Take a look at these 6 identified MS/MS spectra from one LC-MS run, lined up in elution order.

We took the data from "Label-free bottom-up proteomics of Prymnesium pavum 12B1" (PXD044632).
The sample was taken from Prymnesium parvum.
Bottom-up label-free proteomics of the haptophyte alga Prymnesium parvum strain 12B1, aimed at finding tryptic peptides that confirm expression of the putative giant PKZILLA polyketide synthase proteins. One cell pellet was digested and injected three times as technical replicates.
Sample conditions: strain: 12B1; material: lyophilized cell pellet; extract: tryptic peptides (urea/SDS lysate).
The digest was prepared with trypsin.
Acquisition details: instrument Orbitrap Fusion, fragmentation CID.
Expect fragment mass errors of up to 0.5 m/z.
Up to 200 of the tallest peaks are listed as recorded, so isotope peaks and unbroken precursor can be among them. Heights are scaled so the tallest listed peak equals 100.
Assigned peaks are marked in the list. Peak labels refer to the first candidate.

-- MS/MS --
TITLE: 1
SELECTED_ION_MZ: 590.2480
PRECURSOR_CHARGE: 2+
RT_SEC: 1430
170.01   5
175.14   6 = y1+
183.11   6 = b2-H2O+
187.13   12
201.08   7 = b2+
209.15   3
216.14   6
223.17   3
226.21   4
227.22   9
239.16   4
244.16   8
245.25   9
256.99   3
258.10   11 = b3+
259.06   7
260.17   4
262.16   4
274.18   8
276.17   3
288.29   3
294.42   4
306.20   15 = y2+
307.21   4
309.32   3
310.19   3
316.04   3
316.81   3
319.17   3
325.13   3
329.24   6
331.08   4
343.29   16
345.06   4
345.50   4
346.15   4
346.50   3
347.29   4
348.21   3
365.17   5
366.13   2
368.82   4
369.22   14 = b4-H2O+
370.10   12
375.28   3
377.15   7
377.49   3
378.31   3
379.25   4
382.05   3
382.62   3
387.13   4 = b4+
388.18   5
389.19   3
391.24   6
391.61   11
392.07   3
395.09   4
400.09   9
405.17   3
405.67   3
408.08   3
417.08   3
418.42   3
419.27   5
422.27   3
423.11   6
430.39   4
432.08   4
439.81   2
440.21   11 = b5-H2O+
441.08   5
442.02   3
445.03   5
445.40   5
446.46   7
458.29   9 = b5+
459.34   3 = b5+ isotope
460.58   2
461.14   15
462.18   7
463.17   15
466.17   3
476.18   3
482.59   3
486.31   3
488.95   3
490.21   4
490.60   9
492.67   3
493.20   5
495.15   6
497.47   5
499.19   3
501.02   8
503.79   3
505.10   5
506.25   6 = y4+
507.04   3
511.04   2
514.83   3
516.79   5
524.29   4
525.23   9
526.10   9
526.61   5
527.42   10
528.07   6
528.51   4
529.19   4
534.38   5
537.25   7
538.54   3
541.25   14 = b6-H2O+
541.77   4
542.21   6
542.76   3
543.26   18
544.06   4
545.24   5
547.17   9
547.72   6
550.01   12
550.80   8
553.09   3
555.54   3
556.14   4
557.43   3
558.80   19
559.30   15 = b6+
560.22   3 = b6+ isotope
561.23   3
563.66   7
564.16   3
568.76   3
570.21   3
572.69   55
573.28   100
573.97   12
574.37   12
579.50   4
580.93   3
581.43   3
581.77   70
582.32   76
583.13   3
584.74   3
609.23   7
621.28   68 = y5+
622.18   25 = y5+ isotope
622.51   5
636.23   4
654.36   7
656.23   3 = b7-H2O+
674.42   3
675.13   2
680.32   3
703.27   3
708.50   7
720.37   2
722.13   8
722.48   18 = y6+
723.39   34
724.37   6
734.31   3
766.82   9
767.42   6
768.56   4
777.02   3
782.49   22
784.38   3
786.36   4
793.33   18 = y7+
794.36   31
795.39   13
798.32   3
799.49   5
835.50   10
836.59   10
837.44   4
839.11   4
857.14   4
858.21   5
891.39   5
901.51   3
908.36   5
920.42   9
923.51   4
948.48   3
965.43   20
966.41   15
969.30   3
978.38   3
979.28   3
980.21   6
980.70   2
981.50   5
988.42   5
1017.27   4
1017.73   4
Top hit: EAGEATDEAMR
Match probability: 99%
Lower-ranked matches: nothing close
Share of listed intensity explained: 16%
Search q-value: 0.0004

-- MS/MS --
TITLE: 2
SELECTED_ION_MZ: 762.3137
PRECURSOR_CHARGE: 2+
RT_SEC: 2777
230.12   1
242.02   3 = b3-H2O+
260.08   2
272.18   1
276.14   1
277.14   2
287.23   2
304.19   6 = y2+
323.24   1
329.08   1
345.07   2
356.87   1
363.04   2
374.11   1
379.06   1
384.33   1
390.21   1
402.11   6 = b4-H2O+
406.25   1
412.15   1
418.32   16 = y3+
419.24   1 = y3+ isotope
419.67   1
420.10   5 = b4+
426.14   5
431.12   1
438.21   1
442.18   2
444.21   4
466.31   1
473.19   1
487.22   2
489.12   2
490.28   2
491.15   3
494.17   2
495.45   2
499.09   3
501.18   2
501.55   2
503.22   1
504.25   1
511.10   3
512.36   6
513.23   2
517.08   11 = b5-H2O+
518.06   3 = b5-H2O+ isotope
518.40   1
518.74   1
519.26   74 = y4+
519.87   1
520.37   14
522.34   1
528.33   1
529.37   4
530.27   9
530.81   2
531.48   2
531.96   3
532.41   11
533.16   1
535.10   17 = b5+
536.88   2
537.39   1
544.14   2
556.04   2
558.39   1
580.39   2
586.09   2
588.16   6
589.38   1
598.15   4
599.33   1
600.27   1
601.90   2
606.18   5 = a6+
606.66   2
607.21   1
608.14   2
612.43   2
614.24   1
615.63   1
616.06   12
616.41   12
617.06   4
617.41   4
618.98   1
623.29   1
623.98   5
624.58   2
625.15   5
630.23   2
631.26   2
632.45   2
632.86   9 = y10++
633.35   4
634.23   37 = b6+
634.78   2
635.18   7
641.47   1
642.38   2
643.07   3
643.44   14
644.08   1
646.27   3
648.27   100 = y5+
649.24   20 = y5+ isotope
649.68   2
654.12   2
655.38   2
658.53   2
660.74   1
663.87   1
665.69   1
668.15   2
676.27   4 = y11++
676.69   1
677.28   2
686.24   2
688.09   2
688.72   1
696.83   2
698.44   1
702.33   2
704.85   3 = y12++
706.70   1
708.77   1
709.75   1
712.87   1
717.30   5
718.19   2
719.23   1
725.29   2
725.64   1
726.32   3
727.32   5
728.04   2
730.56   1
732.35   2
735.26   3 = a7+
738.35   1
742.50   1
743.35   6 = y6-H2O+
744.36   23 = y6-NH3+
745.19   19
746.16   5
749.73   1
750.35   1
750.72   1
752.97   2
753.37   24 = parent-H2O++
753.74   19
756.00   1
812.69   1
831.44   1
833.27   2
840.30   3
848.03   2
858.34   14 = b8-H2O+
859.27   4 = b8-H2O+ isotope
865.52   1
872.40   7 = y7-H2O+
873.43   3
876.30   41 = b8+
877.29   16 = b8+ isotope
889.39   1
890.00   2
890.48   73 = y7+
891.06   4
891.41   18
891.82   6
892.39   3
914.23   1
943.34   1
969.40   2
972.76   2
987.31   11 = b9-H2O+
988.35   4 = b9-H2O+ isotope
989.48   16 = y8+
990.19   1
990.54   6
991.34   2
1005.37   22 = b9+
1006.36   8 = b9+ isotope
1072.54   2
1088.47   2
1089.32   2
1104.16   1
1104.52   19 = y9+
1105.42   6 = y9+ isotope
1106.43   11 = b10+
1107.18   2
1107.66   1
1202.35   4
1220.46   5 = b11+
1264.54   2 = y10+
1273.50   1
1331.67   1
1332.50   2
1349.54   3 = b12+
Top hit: DGSC[+57.0215]DVEIETNER
Match probability: 99%
Lower-ranked matches: nothing close
Share of listed intensity explained: 59%
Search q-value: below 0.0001

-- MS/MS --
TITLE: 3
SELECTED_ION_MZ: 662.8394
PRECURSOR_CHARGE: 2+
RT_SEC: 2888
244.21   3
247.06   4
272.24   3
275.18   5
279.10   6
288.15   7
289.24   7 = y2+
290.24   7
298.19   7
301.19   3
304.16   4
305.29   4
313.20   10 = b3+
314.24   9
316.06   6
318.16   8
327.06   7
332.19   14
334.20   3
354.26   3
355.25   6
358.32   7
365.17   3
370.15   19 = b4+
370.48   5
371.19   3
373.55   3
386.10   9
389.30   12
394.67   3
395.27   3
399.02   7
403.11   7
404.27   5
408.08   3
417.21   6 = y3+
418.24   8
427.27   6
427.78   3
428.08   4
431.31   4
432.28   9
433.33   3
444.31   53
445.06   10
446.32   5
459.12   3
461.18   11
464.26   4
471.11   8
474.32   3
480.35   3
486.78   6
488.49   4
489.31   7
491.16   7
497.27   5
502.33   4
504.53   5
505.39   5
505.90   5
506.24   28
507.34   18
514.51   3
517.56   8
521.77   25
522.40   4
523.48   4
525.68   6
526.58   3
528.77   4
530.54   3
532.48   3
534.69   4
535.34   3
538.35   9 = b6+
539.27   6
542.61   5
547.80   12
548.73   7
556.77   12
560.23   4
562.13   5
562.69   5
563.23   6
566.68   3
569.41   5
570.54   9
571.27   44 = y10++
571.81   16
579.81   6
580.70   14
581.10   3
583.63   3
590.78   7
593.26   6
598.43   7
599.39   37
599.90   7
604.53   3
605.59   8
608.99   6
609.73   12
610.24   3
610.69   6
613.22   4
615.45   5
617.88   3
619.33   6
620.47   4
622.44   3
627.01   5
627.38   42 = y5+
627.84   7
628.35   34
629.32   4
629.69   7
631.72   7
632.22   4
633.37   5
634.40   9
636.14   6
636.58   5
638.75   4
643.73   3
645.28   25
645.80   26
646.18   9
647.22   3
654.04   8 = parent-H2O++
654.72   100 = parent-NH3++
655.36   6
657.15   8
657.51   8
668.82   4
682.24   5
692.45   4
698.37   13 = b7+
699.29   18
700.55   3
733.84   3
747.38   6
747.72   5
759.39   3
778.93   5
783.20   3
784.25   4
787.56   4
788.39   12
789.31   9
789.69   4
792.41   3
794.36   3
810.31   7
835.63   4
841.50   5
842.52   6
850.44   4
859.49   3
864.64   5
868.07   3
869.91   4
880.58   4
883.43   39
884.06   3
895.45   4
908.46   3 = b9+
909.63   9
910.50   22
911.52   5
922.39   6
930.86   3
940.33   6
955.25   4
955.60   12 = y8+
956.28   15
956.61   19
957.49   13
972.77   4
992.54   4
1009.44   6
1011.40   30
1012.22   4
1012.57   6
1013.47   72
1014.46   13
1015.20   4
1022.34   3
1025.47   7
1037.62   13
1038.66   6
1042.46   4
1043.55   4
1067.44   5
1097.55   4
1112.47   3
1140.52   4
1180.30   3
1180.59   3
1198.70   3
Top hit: ALQGPAC[+57.0215]PLQNR
Match probability: 90%
Lower-ranked matches: nothing close
Share of listed intensity explained: 16%
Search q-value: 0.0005

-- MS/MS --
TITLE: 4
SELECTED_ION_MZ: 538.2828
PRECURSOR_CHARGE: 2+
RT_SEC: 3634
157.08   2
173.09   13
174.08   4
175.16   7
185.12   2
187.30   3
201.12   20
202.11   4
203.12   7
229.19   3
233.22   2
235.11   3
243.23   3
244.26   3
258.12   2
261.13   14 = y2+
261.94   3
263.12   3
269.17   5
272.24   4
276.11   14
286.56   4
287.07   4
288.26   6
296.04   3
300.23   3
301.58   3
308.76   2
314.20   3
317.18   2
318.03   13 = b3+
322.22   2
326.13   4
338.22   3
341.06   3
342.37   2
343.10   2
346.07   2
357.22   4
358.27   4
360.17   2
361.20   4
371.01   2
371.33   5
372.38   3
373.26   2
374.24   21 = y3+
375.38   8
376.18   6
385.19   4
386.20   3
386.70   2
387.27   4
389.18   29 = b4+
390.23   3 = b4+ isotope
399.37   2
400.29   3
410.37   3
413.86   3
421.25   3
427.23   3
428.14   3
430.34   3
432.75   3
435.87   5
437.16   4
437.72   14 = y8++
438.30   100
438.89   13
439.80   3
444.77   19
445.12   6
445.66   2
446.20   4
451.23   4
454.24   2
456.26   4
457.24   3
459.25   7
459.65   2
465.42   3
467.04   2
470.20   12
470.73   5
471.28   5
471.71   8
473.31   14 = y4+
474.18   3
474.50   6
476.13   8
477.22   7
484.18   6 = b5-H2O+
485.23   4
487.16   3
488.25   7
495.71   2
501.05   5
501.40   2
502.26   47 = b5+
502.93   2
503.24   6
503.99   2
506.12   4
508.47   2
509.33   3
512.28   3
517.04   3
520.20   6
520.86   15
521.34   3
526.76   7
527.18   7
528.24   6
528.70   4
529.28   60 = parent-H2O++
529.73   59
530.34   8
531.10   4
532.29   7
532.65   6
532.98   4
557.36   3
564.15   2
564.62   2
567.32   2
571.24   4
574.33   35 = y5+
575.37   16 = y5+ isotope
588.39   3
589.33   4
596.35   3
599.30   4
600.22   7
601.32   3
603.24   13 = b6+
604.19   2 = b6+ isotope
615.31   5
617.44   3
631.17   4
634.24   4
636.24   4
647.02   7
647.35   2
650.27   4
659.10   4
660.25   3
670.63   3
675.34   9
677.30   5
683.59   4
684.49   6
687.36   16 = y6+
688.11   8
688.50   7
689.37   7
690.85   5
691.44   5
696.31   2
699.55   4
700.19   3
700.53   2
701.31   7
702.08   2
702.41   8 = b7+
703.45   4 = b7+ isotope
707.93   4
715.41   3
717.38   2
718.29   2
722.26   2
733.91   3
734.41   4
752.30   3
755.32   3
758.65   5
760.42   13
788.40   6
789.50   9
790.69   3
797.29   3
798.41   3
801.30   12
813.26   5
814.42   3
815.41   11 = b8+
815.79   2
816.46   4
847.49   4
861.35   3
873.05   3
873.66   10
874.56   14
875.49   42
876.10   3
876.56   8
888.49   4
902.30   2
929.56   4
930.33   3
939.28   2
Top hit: SDDALTVLNK
Match probability: 99%
Lower-ranked matches: nothing close
Share of listed intensity explained: 24%
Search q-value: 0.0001

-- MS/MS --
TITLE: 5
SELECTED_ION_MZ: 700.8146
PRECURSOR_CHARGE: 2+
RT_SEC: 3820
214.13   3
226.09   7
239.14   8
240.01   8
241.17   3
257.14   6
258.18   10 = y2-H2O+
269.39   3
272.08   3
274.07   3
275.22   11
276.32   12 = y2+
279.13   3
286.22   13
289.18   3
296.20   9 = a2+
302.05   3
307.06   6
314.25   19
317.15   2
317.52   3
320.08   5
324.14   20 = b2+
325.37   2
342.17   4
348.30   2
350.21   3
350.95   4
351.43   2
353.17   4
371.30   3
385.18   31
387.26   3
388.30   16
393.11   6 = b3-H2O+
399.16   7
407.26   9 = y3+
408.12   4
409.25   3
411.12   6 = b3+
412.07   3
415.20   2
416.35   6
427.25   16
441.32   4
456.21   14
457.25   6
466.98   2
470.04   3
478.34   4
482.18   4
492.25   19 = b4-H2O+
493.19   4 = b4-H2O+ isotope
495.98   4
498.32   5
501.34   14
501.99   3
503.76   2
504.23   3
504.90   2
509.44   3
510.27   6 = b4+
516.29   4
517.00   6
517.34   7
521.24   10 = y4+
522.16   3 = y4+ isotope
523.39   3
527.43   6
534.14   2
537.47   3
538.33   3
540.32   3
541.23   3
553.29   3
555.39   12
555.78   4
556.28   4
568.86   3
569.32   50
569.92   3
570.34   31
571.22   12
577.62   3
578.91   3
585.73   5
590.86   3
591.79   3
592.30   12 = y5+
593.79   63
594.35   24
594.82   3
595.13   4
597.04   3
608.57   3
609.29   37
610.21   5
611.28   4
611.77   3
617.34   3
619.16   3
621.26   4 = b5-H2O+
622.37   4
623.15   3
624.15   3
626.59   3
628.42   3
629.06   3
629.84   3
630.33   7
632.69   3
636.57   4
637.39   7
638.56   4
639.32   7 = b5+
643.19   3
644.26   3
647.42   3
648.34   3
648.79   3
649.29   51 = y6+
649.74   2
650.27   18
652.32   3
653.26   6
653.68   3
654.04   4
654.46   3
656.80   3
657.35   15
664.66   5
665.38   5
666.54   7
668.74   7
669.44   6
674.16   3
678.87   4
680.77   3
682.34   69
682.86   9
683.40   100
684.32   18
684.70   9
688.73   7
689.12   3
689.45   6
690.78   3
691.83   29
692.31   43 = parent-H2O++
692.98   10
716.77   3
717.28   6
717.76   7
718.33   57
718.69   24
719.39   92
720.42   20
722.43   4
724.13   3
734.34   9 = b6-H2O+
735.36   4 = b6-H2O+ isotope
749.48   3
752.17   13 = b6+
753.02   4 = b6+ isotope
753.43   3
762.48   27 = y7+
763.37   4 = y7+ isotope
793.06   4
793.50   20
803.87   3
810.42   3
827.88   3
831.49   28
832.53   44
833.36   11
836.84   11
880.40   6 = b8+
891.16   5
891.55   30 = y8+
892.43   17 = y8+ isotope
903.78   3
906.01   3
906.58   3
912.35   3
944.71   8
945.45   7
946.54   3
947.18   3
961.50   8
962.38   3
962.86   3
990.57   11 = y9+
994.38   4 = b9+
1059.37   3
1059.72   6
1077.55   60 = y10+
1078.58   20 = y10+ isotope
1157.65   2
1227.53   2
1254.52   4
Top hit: YC[+57.0215]SVELGANMTR
Match probability: 99%
Lower-ranked matches: nothing close
Share of listed intensity explained: 23%
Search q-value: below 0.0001

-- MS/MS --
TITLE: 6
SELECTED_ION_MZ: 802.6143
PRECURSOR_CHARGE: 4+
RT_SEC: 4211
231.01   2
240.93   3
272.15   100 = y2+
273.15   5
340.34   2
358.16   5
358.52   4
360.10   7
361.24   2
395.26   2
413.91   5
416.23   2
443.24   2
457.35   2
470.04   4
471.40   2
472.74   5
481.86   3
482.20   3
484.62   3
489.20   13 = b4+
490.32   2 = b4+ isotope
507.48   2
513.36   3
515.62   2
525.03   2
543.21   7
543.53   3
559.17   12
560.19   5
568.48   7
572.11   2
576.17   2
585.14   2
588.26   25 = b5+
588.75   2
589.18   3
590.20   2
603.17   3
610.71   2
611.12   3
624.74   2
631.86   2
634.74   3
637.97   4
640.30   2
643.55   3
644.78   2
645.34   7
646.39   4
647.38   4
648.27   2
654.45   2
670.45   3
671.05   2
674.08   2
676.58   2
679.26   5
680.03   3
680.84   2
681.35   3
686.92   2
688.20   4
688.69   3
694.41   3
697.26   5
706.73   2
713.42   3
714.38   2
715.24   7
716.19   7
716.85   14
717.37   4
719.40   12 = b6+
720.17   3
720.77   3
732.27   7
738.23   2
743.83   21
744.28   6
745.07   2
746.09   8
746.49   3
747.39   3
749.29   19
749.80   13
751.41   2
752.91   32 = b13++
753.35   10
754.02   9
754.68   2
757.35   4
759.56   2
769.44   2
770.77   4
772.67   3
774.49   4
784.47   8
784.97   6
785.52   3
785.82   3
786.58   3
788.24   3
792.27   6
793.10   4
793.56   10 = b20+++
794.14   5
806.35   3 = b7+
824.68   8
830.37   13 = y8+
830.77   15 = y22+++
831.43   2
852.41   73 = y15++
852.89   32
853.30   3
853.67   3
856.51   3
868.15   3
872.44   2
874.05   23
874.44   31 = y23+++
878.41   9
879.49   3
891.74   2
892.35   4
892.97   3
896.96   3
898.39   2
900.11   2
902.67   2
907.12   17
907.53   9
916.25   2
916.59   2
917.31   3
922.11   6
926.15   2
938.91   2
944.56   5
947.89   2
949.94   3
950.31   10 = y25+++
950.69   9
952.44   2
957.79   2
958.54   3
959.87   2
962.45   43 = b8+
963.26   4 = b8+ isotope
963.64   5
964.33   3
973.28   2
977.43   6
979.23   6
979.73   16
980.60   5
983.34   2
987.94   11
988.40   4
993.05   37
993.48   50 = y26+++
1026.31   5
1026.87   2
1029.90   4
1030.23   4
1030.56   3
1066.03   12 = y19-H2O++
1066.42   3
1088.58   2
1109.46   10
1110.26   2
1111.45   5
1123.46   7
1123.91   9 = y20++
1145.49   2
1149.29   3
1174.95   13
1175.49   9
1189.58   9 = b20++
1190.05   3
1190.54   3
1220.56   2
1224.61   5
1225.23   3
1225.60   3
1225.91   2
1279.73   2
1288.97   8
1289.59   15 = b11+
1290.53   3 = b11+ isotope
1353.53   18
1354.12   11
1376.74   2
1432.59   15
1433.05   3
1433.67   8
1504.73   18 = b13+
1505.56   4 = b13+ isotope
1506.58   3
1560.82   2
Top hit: MVEEVMSRPETSQPDDQVYRPSMAGDPR
Match probability: 99%
Lower-ranked matches: nothing close
Share of listed intensity explained: 37%
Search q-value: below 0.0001